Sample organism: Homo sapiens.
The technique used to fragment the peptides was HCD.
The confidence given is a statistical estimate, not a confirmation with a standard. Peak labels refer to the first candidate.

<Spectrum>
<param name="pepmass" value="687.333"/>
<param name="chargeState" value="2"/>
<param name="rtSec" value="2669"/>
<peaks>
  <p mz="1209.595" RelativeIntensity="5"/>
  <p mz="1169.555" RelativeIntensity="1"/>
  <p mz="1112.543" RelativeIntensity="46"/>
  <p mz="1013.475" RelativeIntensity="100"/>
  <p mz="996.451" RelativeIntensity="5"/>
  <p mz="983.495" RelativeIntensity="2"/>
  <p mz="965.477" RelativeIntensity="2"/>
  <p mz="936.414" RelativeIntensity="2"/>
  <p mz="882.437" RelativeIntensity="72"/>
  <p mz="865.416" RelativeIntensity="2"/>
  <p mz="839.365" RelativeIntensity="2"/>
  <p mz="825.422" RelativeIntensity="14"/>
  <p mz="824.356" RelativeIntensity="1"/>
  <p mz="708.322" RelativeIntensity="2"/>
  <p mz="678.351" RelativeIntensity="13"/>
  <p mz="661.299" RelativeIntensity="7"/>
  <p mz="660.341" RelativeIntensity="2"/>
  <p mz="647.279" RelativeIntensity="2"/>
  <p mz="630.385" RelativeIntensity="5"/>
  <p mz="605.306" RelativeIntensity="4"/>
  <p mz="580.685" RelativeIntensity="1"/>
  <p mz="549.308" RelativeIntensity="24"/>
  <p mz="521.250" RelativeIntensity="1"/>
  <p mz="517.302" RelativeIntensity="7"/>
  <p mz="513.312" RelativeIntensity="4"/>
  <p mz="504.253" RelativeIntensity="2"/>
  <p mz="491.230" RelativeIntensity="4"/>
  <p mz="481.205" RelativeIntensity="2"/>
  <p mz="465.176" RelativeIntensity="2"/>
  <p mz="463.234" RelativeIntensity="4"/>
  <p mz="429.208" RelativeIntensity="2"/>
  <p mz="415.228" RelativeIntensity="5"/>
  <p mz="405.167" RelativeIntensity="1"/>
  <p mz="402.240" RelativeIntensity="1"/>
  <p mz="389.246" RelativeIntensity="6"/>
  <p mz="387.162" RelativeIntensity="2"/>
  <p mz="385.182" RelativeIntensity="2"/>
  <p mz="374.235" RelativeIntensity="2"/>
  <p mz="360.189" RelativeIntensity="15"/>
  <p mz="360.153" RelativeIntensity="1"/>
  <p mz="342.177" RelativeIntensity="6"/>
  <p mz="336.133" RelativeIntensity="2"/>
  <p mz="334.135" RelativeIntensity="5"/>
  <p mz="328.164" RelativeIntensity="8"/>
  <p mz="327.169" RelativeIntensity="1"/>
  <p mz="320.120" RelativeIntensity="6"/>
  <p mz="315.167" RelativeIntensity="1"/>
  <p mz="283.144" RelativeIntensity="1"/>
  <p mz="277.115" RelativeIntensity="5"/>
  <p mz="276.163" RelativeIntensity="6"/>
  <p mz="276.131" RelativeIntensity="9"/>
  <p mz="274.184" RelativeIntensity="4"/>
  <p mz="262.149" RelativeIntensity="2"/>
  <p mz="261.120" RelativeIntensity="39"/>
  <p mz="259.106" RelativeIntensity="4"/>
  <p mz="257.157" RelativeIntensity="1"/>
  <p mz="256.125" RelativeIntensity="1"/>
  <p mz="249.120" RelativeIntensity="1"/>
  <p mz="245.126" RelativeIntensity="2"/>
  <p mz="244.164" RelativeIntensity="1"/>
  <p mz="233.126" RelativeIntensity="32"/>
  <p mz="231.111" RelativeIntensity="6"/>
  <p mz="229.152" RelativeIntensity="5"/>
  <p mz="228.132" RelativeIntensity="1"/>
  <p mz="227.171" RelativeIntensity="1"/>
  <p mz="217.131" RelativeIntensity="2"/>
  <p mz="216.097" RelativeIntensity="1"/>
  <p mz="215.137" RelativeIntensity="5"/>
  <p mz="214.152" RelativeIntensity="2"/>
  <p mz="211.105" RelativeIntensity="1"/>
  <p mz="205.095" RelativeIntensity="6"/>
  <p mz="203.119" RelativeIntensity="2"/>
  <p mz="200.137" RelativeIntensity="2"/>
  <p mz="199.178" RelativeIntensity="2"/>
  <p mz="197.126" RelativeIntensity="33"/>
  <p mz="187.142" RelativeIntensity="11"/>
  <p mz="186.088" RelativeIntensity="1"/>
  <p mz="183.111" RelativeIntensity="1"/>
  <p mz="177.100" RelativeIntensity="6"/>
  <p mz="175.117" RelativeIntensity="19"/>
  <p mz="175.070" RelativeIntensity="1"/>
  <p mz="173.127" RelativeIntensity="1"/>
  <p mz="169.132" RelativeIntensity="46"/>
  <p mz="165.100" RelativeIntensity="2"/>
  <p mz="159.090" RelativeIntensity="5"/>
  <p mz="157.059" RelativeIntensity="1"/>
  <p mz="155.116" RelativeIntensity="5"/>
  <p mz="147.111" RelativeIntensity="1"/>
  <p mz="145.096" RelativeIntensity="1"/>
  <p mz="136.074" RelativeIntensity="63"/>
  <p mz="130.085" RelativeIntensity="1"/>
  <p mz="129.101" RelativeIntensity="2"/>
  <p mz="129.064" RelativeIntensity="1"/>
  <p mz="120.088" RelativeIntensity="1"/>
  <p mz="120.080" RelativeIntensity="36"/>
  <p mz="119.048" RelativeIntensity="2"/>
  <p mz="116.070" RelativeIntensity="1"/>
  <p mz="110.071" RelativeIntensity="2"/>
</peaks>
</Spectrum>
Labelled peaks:
y1 175.117
y2 274.184
y3 402.240
y4 549.308
y5 678.351
y6 825.422
y7 882.437
y8 1013.475
y9 1112.543
y10 1209.595
y10++ 605.306
b2 261.120
b3 360.189
b4 491.230
b7 824.356
y2-NH3 257.157
y5-H2O 660.341
y7-NH3 865.416
y8-NH3 996.451
b3-H2O 342.177
a2 233.126
a4 463.234
int(PV-CO) 169.132
int(GF-CO) 177.100
int(PV) 197.126
int(QV-CO) 200.137
int(GF) 205.095
int(QV) 228.132
int(FE-CO) 249.120
int(FE-H2O) 259.106
int(FQ) 276.131
int(FE) 277.115
int(PVM) 328.164
int(GFE) 334.135
int(MGF) 336.133
int(MGFE) 465.176
int(GFEF) 481.205
int(PVMGFE) 661.299
Imm-F 120.080
Imm-Y 136.074
Best match: YPVMGFEFQVR as its M+1 isotope, probability 90%
Theoretical neutral mass: 1371.6645 Da | Explained intensity: 82% | Neutral mass: 1372.651 Da (M+1 peak) | Residues whose order the peaks leave open: none